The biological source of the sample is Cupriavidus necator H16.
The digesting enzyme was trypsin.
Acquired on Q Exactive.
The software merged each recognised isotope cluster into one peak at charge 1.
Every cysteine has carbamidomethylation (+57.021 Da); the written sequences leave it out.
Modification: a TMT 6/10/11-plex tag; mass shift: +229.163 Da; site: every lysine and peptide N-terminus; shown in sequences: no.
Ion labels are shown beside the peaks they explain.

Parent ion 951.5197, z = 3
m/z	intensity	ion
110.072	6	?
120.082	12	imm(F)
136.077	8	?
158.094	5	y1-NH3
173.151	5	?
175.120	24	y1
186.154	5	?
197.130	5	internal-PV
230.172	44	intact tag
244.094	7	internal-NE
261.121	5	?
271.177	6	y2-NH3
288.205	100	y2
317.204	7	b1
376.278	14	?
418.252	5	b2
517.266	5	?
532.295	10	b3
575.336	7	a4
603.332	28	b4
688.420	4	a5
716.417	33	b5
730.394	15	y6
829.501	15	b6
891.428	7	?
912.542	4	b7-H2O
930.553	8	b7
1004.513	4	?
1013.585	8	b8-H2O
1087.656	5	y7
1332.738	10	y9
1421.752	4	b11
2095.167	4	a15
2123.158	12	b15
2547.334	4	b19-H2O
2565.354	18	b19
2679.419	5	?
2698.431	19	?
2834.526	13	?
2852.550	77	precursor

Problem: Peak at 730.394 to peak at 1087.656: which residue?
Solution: The peaks are 357.262 apart, matching lysine (K) with a TMT 6/10/11-plex tag with residue mass 357.258.

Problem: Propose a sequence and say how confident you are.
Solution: {"STNAILTTFNEVNMKPVMDLR": "99%"}

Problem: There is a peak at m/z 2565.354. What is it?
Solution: You are looking at b19 at m/z 2565.354, which corresponds to the first 19 residues (STNAILTTFNEVNMKPVMD), charge 1+.